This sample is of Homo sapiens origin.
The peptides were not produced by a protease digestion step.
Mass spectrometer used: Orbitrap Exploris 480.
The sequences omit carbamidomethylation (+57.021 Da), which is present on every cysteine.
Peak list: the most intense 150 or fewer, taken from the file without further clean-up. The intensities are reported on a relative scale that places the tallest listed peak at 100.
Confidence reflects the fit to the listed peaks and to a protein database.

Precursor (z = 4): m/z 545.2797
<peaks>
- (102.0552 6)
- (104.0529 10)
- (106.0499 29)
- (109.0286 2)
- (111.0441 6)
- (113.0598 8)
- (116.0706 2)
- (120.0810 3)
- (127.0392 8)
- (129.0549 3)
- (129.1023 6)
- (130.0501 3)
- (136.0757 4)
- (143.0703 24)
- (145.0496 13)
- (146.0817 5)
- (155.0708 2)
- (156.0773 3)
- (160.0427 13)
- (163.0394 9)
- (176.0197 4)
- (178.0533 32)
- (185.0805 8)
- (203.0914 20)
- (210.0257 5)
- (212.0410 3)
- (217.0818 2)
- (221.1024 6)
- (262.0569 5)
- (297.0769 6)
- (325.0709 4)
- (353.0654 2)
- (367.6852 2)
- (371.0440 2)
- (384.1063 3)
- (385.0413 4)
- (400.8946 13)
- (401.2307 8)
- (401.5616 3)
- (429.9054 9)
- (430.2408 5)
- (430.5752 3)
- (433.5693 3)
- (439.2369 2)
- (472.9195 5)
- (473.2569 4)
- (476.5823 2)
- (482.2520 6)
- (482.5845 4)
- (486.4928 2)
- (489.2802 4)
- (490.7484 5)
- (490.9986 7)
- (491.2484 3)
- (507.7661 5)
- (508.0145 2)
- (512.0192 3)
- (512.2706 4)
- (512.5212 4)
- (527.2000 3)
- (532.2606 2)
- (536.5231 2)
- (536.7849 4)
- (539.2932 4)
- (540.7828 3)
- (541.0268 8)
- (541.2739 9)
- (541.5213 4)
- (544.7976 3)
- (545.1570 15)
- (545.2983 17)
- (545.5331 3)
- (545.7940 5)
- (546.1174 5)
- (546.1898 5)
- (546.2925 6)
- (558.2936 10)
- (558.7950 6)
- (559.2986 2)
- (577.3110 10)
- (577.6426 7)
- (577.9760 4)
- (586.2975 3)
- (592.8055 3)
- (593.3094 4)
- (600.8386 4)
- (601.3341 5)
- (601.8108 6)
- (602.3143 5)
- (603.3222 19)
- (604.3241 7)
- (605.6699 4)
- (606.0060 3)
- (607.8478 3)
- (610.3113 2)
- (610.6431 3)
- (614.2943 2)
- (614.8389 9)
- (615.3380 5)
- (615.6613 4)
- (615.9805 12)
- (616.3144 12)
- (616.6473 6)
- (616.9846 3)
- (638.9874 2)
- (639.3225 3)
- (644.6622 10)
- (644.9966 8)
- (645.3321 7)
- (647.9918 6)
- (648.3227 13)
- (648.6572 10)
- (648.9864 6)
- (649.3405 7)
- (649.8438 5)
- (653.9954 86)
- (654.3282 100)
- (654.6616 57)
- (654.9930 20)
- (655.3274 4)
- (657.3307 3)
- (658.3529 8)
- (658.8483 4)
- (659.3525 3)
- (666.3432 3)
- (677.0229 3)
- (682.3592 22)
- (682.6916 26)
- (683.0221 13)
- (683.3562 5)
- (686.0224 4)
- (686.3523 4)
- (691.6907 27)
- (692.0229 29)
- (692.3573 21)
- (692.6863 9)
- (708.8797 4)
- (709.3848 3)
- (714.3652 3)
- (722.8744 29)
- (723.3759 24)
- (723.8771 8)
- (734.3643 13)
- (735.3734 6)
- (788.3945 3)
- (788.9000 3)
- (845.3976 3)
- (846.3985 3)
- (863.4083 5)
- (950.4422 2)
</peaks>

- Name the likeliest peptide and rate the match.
  * DDLRRTKTEISEMNRNIS: very strong

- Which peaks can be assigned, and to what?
  102.0552 [immonium E] | 104.0529 [immonium M] | 106.0499 [y1] | 217.0818 [SE internal] | 367.6852 [y6^2] | 439.2369 [b11^3] | 482.2520 [b12^3] | 482.5845 [b12^3 M+1] | 489.2802 [y4] | 532.2606 [y9^2] | 540.7828 [parent-H2O^4] | 541.0268 [parent-NH3^4] | 541.2739 [parent-NH3^4 M+1] | 541.5213 [parent-NH3^4 M+2] | 558.2936 [b9^2] | 558.7950 [b9^2 M+1] | 559.2986 [b9^2 M+2] | 586.2975 [y5-NH3] | 603.3222 [y5] | 604.3241 [y5 M+1] | 614.8389 [b10^2] | 615.3380 [b10^2 M+1] | 615.9805 [b15^3] | 616.3144 [b15^3 M+1] | 616.6473 [b15^3 M+2] | 616.9846 [b15^3 M+3] | 639.3225 [b5-NH3] | 653.9954 [b16^3] | 654.3282 [b16^3 M+1] | 654.6616 [b16^3 M+2] | 654.9930 [b16^3 M+3] | 658.3529 [b11^2] | 658.8483 [b11^2 M+1] | 659.3525 [b11^2 M+2] | 691.6907 [b17^3] | 692.0229 [b17^3 M+1] | 692.3573 [b17^3 M+2] | 692.6863 [b17^3 M+3] | 714.3652 [b12-NH3^2] | 722.8744 [b12^2] | 723.3759 [b12^2 M+1] | 723.8771 [b12^2 M+2] | 734.3643 [y6] | 735.3734 [y6 M+1] | 788.3945 [b13^2] | 788.9000 [b13^2 M+1] | 845.3976 [y7-H2O] | 846.3985 [y7-H2O M+1] | 863.4083 [y7] | 950.4422 [y8]